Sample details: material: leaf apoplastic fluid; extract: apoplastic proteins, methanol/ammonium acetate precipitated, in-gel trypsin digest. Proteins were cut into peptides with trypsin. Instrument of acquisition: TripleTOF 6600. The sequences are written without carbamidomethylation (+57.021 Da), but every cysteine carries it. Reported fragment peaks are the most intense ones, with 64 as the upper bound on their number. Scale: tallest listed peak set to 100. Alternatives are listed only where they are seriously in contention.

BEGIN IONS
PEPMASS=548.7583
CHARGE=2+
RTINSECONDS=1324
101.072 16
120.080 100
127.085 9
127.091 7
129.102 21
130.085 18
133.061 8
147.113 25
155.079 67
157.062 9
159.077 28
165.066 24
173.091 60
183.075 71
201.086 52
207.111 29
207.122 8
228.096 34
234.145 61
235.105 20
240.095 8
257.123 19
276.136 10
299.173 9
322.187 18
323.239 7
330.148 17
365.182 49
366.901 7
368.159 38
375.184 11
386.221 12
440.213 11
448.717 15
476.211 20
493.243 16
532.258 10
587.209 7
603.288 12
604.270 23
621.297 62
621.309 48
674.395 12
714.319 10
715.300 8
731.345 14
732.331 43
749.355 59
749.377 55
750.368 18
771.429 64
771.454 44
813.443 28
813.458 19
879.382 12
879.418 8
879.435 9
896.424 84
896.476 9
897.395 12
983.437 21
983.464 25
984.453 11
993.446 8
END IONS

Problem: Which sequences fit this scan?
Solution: [+42.0106]-ASFQQQMSK - very likely, 90%

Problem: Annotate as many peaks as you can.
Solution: Imm-Q at 101.072 | Imm-F at 120.080 | y1-H2O at 129.102 | y1-NH3 at 130.085 | y1 at 147.113 | a2 at 173.091 | b2-H2O at 183.075 | b2 at 201.086 | SF-CO internal at 207.111 | y2 at 234.145 | SF internal at 235.105 | QQ internal at 257.123 | FQ internal at 276.136 | b3-H2O at 330.148 | y3 at 365.182 | y6++ at 375.184 | y7-NH3++ at 440.213 | y7++ at 448.717 | b4 at 476.211 | y4 at 493.243 | y5-H2O at 603.288 | b5 at 604.270 | y5 at 621.297 | b6-H2O at 714.319 | b6-NH3 at 715.300 | y6-H2O at 731.345 | b6 at 732.331 | y6 at 749.355 | y6 M+1 at 750.368 | y7-NH3 at 879.418 | y7 at 896.424 | y8 at 983.464 | y8 M+1 at 984.453

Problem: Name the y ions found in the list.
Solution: y1, y2, y3, y4, y5, y6, y7 and y8.

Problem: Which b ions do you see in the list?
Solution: b2, b4, b5 and b6.